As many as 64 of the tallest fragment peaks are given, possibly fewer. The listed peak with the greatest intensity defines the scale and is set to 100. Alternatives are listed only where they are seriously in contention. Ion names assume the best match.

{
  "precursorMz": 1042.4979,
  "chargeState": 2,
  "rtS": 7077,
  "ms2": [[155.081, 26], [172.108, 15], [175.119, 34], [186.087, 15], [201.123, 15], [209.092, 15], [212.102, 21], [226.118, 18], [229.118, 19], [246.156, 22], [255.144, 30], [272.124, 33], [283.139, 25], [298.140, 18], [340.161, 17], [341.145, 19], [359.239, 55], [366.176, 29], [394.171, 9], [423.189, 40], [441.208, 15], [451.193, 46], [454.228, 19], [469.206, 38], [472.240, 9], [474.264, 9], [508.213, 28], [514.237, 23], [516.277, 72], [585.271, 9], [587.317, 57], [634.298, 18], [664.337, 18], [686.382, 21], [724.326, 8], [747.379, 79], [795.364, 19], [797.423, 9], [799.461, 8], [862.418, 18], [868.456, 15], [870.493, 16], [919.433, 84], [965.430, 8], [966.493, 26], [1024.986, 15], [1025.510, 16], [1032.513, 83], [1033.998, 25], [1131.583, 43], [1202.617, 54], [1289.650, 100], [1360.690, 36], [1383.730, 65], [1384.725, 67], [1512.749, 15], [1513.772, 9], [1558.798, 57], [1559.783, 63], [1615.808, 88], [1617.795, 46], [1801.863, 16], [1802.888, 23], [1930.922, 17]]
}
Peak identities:
y1+ +R 175.119
y2+ +A 246.156
y3+ +I 359.239
y4+ +D 474.264
y5+ +C[Carbamidomethyl] 634.298
y6+ +I 747.379
y8+ +GD 919.433
y9+ +L 1032.513
y10+ +V 1131.583
y11+ +A 1202.617
y12+ +S 1289.650
y13+ +A 1360.690
y15+ +PT 1558.798
y16+ +G 1615.808
y18+ +GE 1801.863
b2+ +GP 155.081
b3+ +G 212.102
b4+ +A 283.139
b5+ +G 340.161
b6+ +E 469.206
b9+ +GPT 724.326
b10+ +A 795.364
b6-H2O+ 451.193
b7-H2O+ 508.213
a4+ 255.144
a6+ 441.208
precursor-NH3++ 1033.998
internal-GAG 186.087
internal-DI-CO 201.123
internal-PGA 226.118
internal-DI 229.118
internal-GEGP 341.145
Assignment: GPGAGEGPTASAVLGDIC[Carbamidomethyl]DIAR
Confidence: highly likely, 90%
Modified residues: carbamidomethylation on C18; Molecular formula: C86H142N26O32S; Monoisotopic mass: 2083.0004 Da; Intensity explained: 59%; Bond coverage: 18 of 21; From protein: Homoserine dehydrogenase (hom, Q5LSN3); Residues: 300-321; Taxon: Ruegeria pomeroyi

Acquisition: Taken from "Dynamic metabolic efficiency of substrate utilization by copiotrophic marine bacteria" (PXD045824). Species in the dataset: Alteromonas macleodii and Ruegeria pomeroyi DSS-3. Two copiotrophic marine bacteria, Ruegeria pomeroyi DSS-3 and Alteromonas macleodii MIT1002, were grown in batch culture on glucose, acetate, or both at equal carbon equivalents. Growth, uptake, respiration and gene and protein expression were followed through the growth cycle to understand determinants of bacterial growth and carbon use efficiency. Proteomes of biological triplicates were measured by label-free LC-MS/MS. Experimental condition: strain: DSS-3; material: cells; medium: acetate. Enzyme used for proteolysis: trypsin. Measured on Orbitrap Fusion.